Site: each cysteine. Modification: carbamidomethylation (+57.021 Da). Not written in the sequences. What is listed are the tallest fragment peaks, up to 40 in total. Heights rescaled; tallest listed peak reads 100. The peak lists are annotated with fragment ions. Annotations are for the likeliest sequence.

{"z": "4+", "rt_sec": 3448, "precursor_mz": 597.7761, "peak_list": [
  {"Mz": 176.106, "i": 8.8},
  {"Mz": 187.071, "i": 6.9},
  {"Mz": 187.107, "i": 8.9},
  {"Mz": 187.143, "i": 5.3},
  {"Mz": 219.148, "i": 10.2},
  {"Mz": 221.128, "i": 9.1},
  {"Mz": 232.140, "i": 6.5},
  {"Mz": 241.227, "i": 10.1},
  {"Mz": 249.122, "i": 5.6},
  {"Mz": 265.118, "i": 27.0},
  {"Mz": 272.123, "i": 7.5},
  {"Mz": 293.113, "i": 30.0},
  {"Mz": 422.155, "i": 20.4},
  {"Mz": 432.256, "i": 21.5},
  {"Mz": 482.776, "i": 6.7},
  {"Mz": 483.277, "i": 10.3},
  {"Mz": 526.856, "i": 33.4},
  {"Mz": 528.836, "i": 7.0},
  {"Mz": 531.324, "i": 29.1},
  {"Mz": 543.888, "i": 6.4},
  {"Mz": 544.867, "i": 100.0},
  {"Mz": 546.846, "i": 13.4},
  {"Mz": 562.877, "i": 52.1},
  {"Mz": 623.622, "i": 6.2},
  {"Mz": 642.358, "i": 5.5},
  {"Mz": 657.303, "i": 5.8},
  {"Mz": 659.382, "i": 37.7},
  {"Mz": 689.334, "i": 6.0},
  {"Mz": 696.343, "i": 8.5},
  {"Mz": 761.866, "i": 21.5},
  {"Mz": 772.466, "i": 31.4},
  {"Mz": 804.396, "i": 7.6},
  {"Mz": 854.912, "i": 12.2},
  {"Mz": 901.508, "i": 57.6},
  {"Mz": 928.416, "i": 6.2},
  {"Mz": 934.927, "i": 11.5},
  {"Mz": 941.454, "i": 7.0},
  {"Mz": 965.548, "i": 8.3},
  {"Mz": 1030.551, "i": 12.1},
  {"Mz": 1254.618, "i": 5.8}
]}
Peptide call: no reliable match

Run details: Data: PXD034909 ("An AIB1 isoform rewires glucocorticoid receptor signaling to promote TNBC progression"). In terms of species, the sample is from Homo sapiens. The digest was prepared with trypsin. Fragment spectra were generated by HCD and measured on Orbitrap Fusion Lumos.